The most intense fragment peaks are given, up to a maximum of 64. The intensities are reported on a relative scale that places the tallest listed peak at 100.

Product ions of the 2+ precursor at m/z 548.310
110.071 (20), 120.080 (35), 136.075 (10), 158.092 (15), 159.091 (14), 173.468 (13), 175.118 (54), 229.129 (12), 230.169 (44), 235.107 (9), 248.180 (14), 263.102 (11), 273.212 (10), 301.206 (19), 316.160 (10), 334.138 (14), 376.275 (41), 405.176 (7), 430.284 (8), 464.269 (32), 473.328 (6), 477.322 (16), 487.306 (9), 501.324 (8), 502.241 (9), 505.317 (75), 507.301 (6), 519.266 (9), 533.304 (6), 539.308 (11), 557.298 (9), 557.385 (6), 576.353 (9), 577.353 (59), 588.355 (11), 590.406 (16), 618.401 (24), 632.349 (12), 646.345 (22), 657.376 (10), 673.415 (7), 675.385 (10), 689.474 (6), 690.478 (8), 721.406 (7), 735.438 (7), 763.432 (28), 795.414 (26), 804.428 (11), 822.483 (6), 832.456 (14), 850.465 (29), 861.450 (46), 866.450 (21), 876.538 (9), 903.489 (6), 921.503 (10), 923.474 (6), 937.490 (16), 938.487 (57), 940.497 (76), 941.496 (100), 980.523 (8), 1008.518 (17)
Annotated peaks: imm(Y) at 136.075; y1-17 at 158.092; imm(W) at 159.091; y1 at 175.118; y2-17 at 229.129; tag ion at 230.169; a1 at 273.212; b1 at 301.206; y3-17 at 316.160; b2 at 464.269; y4-17 at 502.241; y4 at 519.266; p-18(2+) at 539.308; b3 at 577.353; y5 at 632.349; a4 at 735.438; b4 at 763.432; y6 at 795.414; b5-18 at 832.456; b5 at 850.465; b6-18 at 903.489; b6 at 921.503
Putative peptide: (tmt)-AYIWSAR (0.99)
Elemental formula: C49[13C]4H79N12[15N]O12; Matched intensity: 35%; Bonds covered: 6 of 6; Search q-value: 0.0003; Protein's organism: Chaetomium thermophilum; Measured neutral mass: 1094.605 Da

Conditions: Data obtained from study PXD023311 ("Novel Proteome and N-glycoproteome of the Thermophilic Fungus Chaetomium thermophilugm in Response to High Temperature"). The sample material stems from Thermochaetoides thermophila. Recorded for this sample: strain: CGMCC 3.17990; material: mycelium; medium: CCM medium; time: 3 days growth; temperature: 30, 50 and 55 °C mixed in one TMT set; fraction: 17. Digested with trypsin. The measurements used Q Exactive Plus as the mass spectrometer and HCD for fragmentation.